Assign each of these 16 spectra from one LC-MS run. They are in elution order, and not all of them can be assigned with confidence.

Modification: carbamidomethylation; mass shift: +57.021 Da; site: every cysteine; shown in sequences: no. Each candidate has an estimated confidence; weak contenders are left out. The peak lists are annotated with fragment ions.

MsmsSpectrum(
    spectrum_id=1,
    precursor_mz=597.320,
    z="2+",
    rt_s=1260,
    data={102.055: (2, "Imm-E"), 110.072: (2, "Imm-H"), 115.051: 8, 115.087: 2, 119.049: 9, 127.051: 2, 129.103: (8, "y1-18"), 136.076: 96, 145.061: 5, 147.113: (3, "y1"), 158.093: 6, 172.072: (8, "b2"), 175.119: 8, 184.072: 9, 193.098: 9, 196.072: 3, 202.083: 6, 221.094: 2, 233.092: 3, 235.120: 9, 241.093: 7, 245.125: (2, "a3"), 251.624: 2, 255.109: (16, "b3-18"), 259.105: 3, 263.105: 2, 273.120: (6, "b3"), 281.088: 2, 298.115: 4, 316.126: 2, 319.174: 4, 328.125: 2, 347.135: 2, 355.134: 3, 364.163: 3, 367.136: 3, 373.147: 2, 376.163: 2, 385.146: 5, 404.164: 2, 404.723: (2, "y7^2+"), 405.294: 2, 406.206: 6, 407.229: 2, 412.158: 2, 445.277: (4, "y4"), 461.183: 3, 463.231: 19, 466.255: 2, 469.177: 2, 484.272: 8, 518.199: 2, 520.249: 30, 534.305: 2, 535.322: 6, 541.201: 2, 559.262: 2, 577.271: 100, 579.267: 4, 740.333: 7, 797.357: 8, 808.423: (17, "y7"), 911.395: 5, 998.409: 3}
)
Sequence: NGTIPHEVQAK - tentative, 55%

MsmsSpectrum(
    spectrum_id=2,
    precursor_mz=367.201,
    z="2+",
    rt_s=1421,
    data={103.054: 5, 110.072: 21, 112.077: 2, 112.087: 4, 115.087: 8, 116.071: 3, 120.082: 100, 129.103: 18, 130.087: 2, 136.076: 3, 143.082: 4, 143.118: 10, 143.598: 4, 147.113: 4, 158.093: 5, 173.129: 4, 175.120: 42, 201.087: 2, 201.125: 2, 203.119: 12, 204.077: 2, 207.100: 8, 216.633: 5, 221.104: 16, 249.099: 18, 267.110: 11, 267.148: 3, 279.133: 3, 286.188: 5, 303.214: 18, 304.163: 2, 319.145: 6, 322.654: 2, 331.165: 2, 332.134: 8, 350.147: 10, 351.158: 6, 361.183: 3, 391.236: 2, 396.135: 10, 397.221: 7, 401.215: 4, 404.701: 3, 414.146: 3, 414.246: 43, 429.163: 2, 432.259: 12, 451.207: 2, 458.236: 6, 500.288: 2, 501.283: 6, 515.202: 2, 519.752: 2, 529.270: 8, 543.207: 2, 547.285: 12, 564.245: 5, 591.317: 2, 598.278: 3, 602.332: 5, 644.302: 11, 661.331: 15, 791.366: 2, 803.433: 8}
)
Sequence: not identified

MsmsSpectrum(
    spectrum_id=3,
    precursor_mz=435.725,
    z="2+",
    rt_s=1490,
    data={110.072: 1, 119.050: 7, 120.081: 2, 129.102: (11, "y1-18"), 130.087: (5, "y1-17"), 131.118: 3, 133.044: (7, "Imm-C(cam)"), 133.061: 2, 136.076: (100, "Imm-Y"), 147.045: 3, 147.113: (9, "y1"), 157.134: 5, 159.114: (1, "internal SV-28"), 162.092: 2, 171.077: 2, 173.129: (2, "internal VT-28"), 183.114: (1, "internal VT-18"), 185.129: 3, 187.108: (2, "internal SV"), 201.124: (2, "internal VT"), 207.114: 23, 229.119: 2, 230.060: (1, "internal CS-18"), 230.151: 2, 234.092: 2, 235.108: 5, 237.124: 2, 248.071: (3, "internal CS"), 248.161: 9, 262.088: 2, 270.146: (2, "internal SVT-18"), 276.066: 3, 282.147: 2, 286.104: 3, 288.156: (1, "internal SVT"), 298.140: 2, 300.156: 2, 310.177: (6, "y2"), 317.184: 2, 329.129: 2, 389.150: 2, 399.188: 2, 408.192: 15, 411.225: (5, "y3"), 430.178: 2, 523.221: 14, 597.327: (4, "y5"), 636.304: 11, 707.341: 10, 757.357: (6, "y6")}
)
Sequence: ICSVTYK - leaning, 80%
Likely interfering peptide: YAIDCTK, charge 2, m/z 435.71; its peaks: b2 235.108, y2 248.161, y3 408.192, y4 523.221, y5 636.304, y6 707.341

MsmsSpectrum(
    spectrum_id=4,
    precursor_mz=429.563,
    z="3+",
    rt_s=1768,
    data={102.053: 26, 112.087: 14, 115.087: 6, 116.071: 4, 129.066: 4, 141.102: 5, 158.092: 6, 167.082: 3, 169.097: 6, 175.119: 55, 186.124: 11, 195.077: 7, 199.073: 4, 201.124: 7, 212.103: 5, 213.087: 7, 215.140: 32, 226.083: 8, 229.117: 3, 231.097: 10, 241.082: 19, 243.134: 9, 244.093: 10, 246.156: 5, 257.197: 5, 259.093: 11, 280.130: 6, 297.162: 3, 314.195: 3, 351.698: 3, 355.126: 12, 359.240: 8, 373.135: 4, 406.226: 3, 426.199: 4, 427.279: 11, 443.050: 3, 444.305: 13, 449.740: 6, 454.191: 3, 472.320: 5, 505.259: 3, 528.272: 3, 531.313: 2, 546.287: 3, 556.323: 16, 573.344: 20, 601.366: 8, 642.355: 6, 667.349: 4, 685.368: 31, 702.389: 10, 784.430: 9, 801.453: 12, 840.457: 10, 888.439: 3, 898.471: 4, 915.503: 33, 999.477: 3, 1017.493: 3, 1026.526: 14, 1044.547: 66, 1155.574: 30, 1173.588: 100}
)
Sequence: unidentified

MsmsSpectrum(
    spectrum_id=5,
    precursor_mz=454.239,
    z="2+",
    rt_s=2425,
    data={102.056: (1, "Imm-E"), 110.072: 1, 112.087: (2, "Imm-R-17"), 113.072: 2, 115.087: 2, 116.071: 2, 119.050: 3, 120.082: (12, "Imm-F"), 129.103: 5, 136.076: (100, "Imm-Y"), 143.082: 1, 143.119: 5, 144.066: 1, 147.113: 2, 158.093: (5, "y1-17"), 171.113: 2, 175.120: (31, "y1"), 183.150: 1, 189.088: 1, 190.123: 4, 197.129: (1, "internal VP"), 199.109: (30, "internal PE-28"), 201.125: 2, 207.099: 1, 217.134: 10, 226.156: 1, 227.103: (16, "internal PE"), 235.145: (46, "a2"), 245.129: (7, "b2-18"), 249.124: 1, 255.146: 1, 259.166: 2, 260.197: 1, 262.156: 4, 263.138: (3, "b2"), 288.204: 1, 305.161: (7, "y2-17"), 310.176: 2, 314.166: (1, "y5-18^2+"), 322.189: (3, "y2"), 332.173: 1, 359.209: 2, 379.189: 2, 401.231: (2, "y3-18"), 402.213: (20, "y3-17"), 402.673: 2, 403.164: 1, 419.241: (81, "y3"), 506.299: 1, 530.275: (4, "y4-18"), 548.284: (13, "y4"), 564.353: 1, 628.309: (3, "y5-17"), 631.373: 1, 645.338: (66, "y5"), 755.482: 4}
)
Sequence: YVPEPFR - fairly confident, 85%
Share of listed intensity explained: 86%

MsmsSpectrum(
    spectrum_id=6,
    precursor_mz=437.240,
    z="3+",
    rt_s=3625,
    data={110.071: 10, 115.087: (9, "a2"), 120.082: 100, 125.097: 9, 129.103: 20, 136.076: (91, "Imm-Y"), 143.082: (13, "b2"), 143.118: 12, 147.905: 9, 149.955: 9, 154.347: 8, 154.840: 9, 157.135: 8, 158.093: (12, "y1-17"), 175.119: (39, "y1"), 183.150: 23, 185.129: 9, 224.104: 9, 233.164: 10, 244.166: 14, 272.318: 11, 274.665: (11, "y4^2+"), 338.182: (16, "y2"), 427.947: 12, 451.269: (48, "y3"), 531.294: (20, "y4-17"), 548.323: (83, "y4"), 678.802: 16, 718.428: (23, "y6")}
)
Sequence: AAADYVGLPLYR isolated at M+1 - fairly confident, 90%
Share of listed intensity explained: 55%

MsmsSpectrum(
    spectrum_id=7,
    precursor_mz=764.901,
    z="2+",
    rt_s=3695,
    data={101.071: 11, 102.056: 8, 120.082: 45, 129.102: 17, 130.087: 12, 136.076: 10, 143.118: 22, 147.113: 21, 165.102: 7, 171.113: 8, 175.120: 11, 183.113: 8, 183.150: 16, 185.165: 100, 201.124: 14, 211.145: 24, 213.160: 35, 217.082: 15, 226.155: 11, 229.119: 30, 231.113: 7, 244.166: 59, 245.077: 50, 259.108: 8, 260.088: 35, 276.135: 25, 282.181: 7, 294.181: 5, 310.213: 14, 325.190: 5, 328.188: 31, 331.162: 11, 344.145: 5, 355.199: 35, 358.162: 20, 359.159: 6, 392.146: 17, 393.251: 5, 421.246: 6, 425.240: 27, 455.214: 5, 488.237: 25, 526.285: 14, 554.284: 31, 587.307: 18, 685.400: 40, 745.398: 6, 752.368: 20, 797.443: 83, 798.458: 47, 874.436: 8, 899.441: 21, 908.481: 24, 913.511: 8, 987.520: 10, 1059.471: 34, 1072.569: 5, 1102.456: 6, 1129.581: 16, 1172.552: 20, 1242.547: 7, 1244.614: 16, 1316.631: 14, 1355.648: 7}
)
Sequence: unassigned

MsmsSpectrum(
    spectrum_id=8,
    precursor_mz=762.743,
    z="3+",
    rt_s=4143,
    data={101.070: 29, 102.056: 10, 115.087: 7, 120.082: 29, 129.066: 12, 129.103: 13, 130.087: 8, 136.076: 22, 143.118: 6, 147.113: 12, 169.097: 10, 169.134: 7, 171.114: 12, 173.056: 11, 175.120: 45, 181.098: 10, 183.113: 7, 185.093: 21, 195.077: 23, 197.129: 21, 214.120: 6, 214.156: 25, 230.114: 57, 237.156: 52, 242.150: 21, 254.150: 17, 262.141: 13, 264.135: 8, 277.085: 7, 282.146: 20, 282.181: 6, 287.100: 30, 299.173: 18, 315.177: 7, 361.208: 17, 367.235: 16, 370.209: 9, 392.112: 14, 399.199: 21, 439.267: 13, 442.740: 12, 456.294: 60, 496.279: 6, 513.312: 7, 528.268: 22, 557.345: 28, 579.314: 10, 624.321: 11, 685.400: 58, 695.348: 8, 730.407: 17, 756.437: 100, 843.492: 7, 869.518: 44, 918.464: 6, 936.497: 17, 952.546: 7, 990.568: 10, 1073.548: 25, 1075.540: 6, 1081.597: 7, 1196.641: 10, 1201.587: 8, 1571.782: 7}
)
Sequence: unassigned

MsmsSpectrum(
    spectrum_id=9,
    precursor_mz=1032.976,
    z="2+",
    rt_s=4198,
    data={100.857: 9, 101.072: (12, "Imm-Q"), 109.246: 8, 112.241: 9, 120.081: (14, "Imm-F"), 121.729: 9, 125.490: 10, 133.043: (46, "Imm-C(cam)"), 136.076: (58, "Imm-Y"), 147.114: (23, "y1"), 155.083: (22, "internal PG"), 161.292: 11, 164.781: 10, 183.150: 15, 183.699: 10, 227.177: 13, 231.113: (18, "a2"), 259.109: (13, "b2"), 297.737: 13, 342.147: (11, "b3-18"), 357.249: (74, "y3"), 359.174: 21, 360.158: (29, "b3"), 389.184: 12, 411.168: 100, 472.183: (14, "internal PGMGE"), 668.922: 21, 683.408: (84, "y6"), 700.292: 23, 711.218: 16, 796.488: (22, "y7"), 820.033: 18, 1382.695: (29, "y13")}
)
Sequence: [Gln->pyro-Glu]-QFTCYPGMGEDLPTQPIK - fairly confident, 90%
Share of listed intensity explained: 59%

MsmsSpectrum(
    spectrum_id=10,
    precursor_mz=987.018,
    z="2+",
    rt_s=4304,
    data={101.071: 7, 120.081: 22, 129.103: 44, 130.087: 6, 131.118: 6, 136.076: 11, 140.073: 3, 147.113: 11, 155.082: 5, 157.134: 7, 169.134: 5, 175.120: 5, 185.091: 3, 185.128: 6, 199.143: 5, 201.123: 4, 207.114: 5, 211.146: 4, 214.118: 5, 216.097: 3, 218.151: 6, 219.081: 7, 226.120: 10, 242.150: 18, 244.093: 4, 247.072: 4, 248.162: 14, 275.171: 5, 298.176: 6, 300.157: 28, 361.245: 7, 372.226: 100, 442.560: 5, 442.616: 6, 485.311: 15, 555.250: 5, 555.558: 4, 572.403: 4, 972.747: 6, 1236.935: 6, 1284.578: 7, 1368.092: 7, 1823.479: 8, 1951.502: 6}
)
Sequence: none found

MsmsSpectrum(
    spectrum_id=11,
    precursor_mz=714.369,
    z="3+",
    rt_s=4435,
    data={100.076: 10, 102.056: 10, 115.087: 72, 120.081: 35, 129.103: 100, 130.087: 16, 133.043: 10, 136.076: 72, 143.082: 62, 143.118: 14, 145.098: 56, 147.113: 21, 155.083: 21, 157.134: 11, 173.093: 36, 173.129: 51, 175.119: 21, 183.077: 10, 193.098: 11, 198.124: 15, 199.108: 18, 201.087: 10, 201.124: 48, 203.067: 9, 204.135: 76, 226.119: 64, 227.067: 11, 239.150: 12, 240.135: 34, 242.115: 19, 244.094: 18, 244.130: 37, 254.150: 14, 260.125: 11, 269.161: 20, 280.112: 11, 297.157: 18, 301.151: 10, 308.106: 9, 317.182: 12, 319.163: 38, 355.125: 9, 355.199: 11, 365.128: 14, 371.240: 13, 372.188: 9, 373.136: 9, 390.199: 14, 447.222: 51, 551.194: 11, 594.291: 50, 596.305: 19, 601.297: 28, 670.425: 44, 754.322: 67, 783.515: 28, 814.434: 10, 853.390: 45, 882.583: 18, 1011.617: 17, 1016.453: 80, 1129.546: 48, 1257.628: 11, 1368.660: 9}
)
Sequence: none found

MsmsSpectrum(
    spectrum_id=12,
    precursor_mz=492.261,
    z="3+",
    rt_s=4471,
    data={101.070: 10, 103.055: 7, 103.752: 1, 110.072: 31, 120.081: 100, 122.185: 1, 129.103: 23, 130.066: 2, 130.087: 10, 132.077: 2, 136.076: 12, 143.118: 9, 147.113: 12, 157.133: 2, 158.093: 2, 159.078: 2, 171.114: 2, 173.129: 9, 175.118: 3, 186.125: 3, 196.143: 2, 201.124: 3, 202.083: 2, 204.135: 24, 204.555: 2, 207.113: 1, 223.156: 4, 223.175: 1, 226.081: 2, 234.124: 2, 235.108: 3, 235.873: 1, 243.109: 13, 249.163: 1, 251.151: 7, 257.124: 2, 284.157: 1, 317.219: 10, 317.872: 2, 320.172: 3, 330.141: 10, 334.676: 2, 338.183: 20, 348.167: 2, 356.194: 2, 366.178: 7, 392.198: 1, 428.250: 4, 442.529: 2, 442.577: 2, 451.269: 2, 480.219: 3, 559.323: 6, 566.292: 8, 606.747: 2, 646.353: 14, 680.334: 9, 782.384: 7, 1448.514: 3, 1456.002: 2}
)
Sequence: none found

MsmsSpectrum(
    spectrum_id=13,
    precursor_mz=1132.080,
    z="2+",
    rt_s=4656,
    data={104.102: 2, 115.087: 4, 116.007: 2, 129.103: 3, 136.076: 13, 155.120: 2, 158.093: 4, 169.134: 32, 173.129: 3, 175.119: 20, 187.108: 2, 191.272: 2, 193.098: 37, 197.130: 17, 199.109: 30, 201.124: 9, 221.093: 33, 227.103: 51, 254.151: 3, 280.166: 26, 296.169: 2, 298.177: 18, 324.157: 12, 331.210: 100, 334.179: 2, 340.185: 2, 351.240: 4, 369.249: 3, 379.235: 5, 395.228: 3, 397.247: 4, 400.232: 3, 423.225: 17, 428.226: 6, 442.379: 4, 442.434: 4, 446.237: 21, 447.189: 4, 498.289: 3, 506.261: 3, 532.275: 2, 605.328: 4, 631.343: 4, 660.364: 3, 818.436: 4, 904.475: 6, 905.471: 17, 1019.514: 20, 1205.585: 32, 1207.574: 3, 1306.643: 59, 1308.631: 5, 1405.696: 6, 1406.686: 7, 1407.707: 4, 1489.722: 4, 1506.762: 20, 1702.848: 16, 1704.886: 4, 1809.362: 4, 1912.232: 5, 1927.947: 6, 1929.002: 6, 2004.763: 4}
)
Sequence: no confident match

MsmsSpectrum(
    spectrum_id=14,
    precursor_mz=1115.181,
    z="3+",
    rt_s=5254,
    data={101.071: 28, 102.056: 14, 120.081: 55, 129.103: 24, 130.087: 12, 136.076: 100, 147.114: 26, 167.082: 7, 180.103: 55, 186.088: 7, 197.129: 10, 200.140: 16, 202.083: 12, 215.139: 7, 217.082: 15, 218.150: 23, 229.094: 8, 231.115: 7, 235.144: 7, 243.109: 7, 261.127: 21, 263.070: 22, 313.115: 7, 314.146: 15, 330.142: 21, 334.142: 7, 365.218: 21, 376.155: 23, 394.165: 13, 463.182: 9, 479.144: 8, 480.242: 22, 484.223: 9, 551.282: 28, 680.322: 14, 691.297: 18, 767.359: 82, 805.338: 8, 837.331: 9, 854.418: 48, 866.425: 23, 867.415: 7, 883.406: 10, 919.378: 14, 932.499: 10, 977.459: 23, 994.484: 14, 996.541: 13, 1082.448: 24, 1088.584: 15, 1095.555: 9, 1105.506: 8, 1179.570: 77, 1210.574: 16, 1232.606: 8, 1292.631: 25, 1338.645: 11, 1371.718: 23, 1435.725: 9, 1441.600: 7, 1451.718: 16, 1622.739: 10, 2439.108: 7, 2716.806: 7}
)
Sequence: no reliable match
A peptide near this m/z would explain some peaks: IM[Oxidation]DSEVNNYFTEYVSNQLGQQVSEADFAK, charge 3, m/z 1114.85; its peaks: y1 147.114, y2 218.150, b2 261.127, y3 365.218, b3 376.155, b4 463.182, y4 480.242, y5 551.282, y6 680.322, b6 691.297, y7 767.359, b7 805.338, y8 866.425, b8 919.378, y9 994.484, b9 1082.448, y11 1179.570

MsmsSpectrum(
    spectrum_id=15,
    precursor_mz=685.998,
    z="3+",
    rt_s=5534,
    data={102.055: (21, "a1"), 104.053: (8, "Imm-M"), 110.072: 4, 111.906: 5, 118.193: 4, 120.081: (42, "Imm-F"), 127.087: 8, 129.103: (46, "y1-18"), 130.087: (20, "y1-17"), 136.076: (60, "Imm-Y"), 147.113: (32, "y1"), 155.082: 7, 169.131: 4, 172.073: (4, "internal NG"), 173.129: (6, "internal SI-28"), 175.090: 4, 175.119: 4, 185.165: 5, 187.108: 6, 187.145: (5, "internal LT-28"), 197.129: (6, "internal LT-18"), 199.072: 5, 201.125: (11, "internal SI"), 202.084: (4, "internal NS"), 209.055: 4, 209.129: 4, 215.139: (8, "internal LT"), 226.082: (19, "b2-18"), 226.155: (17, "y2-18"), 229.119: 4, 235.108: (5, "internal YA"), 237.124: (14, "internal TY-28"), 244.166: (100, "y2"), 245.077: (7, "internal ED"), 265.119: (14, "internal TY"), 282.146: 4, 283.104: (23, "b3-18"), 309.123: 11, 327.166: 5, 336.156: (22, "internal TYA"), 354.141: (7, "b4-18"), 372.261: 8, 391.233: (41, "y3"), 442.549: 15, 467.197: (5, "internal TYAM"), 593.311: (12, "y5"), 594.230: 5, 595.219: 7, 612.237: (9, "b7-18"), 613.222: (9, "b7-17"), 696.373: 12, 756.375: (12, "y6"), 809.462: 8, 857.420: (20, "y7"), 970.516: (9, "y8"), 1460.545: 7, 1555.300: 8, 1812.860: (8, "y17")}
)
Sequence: ENGAGNSIEDVLTYAMFPK - fairly confident, 90%
Share of listed intensity explained: 80%

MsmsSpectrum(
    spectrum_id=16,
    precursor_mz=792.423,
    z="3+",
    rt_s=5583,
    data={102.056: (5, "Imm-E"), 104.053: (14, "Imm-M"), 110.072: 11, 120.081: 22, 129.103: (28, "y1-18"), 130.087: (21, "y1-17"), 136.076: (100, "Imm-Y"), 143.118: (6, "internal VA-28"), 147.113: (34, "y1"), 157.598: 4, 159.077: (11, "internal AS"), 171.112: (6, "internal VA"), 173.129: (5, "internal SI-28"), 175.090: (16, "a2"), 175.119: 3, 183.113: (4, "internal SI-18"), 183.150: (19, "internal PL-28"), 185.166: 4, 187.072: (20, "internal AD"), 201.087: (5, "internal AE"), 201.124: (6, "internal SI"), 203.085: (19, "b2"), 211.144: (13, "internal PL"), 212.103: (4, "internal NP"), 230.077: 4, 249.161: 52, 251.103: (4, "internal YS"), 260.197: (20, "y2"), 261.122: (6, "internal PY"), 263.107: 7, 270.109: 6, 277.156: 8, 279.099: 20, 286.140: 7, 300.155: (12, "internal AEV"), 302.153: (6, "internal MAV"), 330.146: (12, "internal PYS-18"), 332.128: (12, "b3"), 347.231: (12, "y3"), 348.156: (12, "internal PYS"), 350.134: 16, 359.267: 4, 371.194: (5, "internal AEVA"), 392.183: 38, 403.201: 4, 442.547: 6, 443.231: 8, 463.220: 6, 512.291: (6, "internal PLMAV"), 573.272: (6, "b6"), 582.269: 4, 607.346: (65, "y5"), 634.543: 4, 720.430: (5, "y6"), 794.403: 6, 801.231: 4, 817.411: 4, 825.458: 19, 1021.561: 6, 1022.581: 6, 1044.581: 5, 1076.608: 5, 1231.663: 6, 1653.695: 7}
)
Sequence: MAEVAAIADASNPLMAVIPYSIK - fairly confident, 90%
Share of listed intensity explained: 63%

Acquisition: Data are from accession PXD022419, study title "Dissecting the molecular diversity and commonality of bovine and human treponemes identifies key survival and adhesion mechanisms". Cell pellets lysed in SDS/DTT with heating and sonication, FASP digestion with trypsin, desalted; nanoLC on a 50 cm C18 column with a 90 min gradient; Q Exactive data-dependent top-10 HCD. Conditions of this sample: organism: Treponema sp. T19; material: cell pellet. Enzymatic digestion was performed using trypsin. Analysis was carried out on Q Exactive.